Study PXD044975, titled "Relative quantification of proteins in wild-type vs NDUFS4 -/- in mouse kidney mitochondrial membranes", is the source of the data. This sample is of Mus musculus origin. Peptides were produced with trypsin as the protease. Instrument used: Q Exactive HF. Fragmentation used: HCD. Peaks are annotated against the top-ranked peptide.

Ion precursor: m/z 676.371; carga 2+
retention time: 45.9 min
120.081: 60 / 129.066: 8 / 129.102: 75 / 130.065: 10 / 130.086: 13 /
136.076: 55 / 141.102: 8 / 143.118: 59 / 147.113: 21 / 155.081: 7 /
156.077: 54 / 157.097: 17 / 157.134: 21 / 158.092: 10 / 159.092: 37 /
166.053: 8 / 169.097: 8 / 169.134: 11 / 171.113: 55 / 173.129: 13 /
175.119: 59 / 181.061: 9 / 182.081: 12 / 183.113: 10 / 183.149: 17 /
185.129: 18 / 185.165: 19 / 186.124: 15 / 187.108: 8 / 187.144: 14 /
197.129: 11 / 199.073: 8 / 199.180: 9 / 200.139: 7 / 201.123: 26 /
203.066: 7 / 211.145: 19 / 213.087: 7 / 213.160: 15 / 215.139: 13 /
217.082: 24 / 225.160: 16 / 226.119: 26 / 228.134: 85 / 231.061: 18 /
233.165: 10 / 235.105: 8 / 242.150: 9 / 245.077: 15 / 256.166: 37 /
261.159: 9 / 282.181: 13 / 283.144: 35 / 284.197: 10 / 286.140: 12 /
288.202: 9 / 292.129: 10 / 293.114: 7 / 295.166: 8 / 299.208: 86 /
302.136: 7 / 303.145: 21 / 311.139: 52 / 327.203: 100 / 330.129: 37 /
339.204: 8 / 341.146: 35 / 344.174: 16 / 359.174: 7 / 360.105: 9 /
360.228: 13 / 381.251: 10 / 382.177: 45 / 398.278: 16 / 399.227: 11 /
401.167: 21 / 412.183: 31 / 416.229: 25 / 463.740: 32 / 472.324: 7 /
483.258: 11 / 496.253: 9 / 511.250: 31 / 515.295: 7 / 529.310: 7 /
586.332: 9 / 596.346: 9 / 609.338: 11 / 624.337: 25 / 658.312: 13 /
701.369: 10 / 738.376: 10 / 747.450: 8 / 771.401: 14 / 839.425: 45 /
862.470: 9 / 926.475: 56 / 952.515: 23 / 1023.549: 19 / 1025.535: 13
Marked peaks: 120.081 is imm(F), 143.118 is a2, 156.077 is y1, 171.113 is b2, 200.139 is a3, 228.134 is b3, 256.166 is VGV internal, 284.197 is AVL internal, 286.140 is DAV internal, 299.208 is a4, 303.145 is y2, 327.203 is b4, 341.146 is PQD internal, 360.228 is VLF internal, 399.227 is DAVL internal, 412.183 is PQDA internal, 416.229 is y3, 463.740 is y8 2+, 511.250 is PQDAV internal, 515.295 is y4, 586.332 is y5, 624.337 is PQDAVL internal, 701.369 is y6, 926.475 is y8, 1025.535 is y9
Possible peptides:
1. AVGVVPQDAVLFH: confident, 99%
Modified residues: none; Elemental formula: C63H98N16O17; Calculated monoisotopic mass: 1350.7296 Da; Matched intensity: 41%; Bonds covered: 10 of 12; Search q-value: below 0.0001; From protein: Iron-sulfur clusters transporter ABCB7, mitochondrial (Abcb7, Q61102); Residues: 547-559; Measured neutral mass: 1350.727 Da